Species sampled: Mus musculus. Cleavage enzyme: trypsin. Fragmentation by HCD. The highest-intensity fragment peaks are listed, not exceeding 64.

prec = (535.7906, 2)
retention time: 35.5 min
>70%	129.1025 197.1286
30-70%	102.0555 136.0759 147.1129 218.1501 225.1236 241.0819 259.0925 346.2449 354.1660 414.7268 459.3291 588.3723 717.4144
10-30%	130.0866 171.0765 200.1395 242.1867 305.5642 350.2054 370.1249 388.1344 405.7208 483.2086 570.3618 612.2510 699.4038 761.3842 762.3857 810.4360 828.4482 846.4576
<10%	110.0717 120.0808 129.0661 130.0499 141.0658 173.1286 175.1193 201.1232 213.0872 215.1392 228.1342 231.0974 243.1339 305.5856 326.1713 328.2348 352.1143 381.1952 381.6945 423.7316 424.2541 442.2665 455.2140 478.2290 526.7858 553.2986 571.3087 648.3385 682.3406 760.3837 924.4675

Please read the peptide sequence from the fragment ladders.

Neutral mass 1069.567 Da (precursor m/z 535.7906, 2+).

y ions read from the C-terminal end; the starting point is water plus a proton (19.018):
y1 147.1129: +128.0951 = K
y2 218.1501: +71.0372 = A
y3 346.2449: +128.0948 = K
y4 459.3291: +113.0842 = L/I
y5 588.3723: +129.0432 = E
y6 717.4144: +129.0421 = E
y7 846.4576: +129.0432 = E
From the final y ion to the full peptide (MH+): 224.12 = unidentified residues

b series, N-terminal residue first, counted from a proton (1.007):
b? 225.1236: +224.1163 = unidentified residues
b? 354.1660: +129.0424 = E
b? 483.2086: +129.0426 = E
b? 612.2510: +129.0424 = E
b? 924.4675: +312.2165 = a gap consistent with R + R
Mass difference, last b ion to MH+ minus H2O: 128.10 = K

From these steps alone: [224.1163]EEELKAK. Mass does not tell L from I, so L stands for either.

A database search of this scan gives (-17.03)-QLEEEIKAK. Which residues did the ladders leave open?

224.1163: (-17.03)-QL, 224.116 by calculation
The whole peptide comes to 1069.566 Da, against 1069.567 measured.

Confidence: 99%
Fragment assignments: 102.06 (imm. E) | 129.10 (y1-H2O) | 130.09 (y1-NH3) | 147.11 (y1) | 197.13 (a2) | 200.14 (y2-H2O) | 201.12 (y2-NH3) | 215.14 (internal-LE-CO) | 218.15 (y2) | 225.12 (b2) | 231.10 (internal-EE-CO) | 241.08 (internal-EE-H2O) | 242.19 (internal-IK) | 243.13 (internal-LE) | 259.09 (internal-EE) | 326.17 (a3) | 328.23 (y3-H2O) | 346.24 (y3) | 350.21 (y6-H2O 2+) | 354.17 (b3) | 370.12 (internal-EEE-H2O) | 388.13 (internal-EEE) | 414.73 (y7-H2O 2+) | 423.73 (y7 2+) | 442.27 (internal-EIKA) | 455.21 (a4) | 459.33 (y4) | 483.21 (b4) | 526.79 (precursor-H2O 2+) | 570.36 (y5-H2O) | 588.37 (y5) | 612.25 (b5) | 699.40 (y6-H2O) | 717.41 (y6) | 828.45 (y7-H2O) | 846.46 (y7) | 924.47 (b8)